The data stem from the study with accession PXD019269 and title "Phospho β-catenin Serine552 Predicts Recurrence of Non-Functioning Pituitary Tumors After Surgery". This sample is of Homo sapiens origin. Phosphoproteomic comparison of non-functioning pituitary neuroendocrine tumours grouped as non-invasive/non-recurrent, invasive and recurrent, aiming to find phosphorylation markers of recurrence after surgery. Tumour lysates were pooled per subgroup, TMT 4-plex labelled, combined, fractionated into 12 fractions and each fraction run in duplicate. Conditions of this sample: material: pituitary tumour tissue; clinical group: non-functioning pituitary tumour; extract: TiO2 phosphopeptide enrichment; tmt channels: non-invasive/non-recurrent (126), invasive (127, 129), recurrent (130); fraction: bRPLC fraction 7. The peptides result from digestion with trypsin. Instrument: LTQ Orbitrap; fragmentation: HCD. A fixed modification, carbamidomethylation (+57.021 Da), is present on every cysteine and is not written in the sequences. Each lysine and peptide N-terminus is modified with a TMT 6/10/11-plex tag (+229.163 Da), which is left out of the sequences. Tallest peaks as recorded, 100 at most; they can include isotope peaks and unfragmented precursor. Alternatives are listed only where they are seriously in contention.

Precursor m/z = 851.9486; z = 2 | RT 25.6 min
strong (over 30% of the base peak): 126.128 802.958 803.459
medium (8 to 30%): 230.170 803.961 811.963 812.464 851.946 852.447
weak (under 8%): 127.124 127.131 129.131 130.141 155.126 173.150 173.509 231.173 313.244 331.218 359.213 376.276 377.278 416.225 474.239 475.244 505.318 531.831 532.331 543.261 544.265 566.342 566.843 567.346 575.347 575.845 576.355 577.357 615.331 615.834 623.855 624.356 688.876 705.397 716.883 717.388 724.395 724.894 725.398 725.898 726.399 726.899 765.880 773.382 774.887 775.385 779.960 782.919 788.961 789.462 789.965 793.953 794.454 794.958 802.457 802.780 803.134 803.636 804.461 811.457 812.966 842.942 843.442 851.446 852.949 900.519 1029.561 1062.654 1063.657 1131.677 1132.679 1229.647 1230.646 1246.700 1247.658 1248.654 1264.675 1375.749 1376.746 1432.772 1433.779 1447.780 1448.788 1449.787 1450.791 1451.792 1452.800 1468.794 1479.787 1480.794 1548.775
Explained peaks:
mz,ion
376.28,y1+
505.32,y2+
576.36,y3+
705.40,y4+
1062.65,y5+
531.83,y5++
1229.65,y6+
615.33,y6++
359.21,b1+
474.24,b2+
1131.68,y6-H3PO4+
566.34,y6-H3PO4++
1246.70,y7-H3PO4+
623.86,y7-H3PO4++
543.26,b3-H3PO4+
900.52,b4-H3PO4+
1029.56,b5-H3PO4+
331.22,a1+
802.96,prec-H3PO4++
842.94,prec-H2O++
851.95,prec++
230.17,intact tag
126.13,reporter
127.12,reporter
127.13,reporter
129.13,reporter
130.14,reporter
231.17,intact tag isotope
377.28,y1+ isotope
475.24,b2+ isotope
532.33,y5++ isotope
544.27,b3-H3PO4+ isotope
566.84,y6-H3PO4++ isotope
567.35,y6-H3PO4++ 2nd isotope
577.36,y3+ isotope
615.83,y6++ isotope
624.36,y7-H3PO4++ isotope
803.46,prec-H3PO4++ isotope
803.96,prec-H3PO4++ 2nd isotope
804.46,prec-H3PO4++ 3rd isotope
843.44,prec-H2O++ isotope
852.45,prec++ isotope
852.95,prec++ 2nd isotope
1063.66,y5+ isotope
1132.68,y6-H3PO4+ isotope
1230.65,y6+ isotope
Call: EDS[Phospho]KEAEK - 0.99
PTMs: phosphorylation on S3
Formula: C61[13C]12H123N13[15N]3O27P
Mass error: +1.9 ppm
Intensity explained: 76%
Cleavages seen: 7 of 7
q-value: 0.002
Protein's organism: Homo sapiens
Order not fixed by the main ion series: none